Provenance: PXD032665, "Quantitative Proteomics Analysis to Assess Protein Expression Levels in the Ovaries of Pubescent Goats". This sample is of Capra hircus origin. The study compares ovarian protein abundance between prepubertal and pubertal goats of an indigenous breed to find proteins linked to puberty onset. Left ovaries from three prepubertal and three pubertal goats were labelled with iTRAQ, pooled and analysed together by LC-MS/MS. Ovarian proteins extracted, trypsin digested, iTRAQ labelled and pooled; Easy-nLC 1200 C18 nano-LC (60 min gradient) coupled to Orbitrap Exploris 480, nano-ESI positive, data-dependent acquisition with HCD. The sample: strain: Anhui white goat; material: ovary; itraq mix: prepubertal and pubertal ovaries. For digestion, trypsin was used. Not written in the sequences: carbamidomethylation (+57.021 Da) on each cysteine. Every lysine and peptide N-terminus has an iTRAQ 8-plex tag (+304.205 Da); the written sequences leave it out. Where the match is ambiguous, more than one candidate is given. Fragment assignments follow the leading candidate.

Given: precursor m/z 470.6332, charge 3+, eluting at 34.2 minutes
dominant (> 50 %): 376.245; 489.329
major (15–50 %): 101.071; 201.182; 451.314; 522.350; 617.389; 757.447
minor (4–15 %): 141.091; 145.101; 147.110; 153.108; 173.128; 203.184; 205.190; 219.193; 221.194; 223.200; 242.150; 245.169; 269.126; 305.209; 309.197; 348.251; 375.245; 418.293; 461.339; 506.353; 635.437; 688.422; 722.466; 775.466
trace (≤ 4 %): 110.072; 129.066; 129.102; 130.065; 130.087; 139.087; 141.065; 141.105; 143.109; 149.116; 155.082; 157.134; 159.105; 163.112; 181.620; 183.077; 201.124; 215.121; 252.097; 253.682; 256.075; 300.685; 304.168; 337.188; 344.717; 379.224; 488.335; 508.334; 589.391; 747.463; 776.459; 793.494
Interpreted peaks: 451.314 [y1]; 522.350 [y2]; 635.437 [y3]; 722.466 [y4]; 793.494 [y5]; 376.245 [b1]; 489.329 [b2]; 617.389 [b3]; 688.422 [b4]; 775.466 [b5]; 757.447 [b5-H2O]; 348.251 [a1]; 461.339 [a2]; 589.391 [a3]; 747.463 [a5]; 173.128 [int SL-CO]; 201.124 [int SL]; 242.150 [int IQ]; 101.071 [imm. Q]; 305.209 [cleaved tag]
Peptide candidates:
1. AIQASLAK, probability 98%
PTMs: only the fixed ones; Chemical formula: C49[13C]14H112N16[15N]2O17; Calculated monoisotopic mass: 1408.8863 Da; Share of listed intensity explained: 63%; Cleavages seen: 7 of 7; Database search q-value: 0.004; Observed mass: 1408.878 Da; Order taken from the database: none